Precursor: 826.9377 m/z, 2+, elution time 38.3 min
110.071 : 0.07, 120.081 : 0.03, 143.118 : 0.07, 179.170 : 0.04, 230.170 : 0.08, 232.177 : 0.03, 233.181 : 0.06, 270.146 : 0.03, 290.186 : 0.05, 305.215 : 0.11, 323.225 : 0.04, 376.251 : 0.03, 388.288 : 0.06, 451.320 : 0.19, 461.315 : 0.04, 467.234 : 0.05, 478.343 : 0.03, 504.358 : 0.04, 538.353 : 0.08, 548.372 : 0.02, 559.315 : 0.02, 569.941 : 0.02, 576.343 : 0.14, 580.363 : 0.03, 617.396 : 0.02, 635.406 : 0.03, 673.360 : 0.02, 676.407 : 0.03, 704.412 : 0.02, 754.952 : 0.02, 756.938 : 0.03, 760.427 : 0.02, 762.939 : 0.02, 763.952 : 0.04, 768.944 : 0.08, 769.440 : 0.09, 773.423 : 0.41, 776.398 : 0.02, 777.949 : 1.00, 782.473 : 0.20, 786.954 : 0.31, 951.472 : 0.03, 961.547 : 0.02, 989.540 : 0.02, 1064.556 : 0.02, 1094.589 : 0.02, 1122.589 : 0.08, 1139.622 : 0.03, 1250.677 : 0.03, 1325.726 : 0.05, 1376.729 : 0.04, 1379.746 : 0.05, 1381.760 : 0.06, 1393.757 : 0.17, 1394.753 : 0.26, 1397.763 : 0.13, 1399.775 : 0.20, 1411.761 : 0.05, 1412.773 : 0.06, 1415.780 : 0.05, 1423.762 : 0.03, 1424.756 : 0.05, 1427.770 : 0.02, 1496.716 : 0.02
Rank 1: (tmtpro)-RDQS(ph)PFSK(tmtpro)
Confidence: very strong
Modified residues: a TMTpro tag on the N-terminus, phosphorylation on S4 and a TMTpro tag on K8
Chemical formula: C57[13C]14H116N15[15N]4O23P
Theoretical neutral mass: 1651.8580 Da
Bond coverage: 5 of 7
Specificity: one end was not made by the enzyme
Residues whose order the peaks leave open: Q3-S4, P5-F6
Fragment matches:
110.071 : 0.07 (unassigned), 120.081 : 0.03 (imm. F), 143.118 : 0.07 (unassigned), 179.170 : 0.04 (unassigned), 230.170 : 0.08 (unassigned), 232.177 : 0.03 (unassigned), 233.181 : 0.06 (unassigned), 270.146 : 0.03 (unassigned), 290.186 : 0.05 (unassigned), 305.215 : 0.11 (intact tag), 323.225 : 0.04 (unassigned), 376.251 : 0.03 (unassigned), 388.288 : 0.06 (unassigned), 451.320 : 0.19 (y1), 461.315 : 0.04 (b1), 467.234 : 0.05 (unassigned), 478.343 : 0.03 (unassigned), 504.358 : 0.04 (unassigned), 538.353 : 0.08 (y2), 548.372 : 0.02 (unassigned), 559.315 : 0.02 (b2-NH3), 569.941 : 0.02 (unassigned), 576.343 : 0.14 (b2), 580.363 : 0.03 (unassigned), 617.396 : 0.02 (unassigned), 635.406 : 0.03 (unassigned), 673.360 : 0.02 (unassigned), 676.407 : 0.03 (a3), 704.412 : 0.02 (unassigned), 754.952 : 0.02 (unassigned), 756.938 : 0.03 (unassigned), 760.427 : 0.02 (unassigned), 762.939 : 0.02 (unassigned), 763.952 : 0.04 (unassigned), 768.944 : 0.08 (unassigned), 769.440 : 0.09 (unassigned), 773.423 : 0.41 (b4-H3PO4), 776.398 : 0.02 (unassigned), 777.949 : 1.00 (parent-H3PO4++), 782.473 : 0.20 (y4), 786.954 : 0.31 (unassigned), 951.472 : 0.03 (unassigned), 961.547 : 0.02 (unassigned), 989.540 : 0.02 (unassigned), 1064.556 : 0.02 (unassigned), 1094.589 : 0.02 (y7-H3PO4), 1122.589 : 0.08 (unassigned), 1139.622 : 0.03 (unassigned), 1250.677 : 0.03 (unassigned), 1325.726 : 0.05 (unassigned), 1376.729 : 0.04 (unassigned), 1379.746 : 0.05 (unassigned), 1381.760 : 0.06 (unassigned), 1393.757 : 0.17 (unassigned), 1394.753 : 0.26 (unassigned), 1397.763 : 0.13 (unassigned), 1399.775 : 0.20 (unassigned), 1411.761 : 0.05 (unassigned), 1412.773 : 0.06 (unassigned), 1415.780 : 0.05 (unassigned), 1423.762 : 0.03 (unassigned), 1424.756 : 0.05 (unassigned), 1427.770 : 0.02 (unassigned), 1496.716 : 0.02 (unassigned)

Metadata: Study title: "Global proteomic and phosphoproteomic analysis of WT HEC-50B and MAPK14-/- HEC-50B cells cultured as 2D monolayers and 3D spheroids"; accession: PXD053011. This sample is of Homo sapiens origin. The study asks how 3D spheroid culture, which mimics malignant peritoneal effusion, changes the proteome and phosphoproteome of high grade endometrial carcinoma cells, and whether the kinase MAPK14 (p38a) is needed for these changes. Wild type and MAPK14 knockout HEC-50B cells were grown as 2D monolayers or 3D spheroids for 12 days in biological triplicate, then TMTpro 16plex labelled and pooled. These runs are the phosphopeptide-enriched fractions of the pooled plex. CSK lysis, reduction/alkylation, LysC/trypsin digestion, TMTpro 16plex labelling, pooling, high pH reversed-phase fractionation, Fe-NTA phosphopeptide enrichment; nanoLC on Aurora C18, 100 min gradient, Orbitrap Exploris 480 turboTMTpro, HCD. Sample conditions: strain: HEC-50B; material: cells; time: 12 days culture; extract: phosphopeptides (Fe-NTA enrichment); mixed conditions: wild type and MAPK14 knockout, 2D monolayer and 3D spheroid; fraction: 3. Proteolytic enzyme: trypsin. Instrument used: Orbitrap Exploris 480. Fragmentation used: HCD.